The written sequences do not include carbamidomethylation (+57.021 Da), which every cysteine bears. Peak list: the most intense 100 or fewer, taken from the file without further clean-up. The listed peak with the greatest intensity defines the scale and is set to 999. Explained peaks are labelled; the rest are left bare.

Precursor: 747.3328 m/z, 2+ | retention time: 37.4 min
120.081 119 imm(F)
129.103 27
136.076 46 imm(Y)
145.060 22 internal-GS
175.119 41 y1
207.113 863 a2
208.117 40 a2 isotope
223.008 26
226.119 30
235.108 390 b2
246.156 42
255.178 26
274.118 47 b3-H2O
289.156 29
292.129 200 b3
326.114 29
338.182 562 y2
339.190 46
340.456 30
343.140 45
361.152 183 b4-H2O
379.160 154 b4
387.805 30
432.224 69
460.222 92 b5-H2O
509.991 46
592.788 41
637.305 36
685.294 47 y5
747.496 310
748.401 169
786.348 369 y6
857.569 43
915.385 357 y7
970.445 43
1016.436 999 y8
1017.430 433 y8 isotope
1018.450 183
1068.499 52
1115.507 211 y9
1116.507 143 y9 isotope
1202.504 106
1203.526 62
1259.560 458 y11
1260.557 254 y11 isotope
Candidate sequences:
1. SFGSVTETTMDYR, 0.99
Formula: C63H96N16O24S
Calculated mass: 1492.6504 Da
Error: +0.4 ppm
Bonds covered: 9 of 12
From protein: Glycine receptor subunit alpha-2 (GLRA2, P23416)
Residues: 81-93
Neutral mass: 1492.651 Da
Residues whose order the peaks leave open: S1-F2, T9-D11

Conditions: The sample analysed here came from Homo sapiens. Fragmentation method: HCD.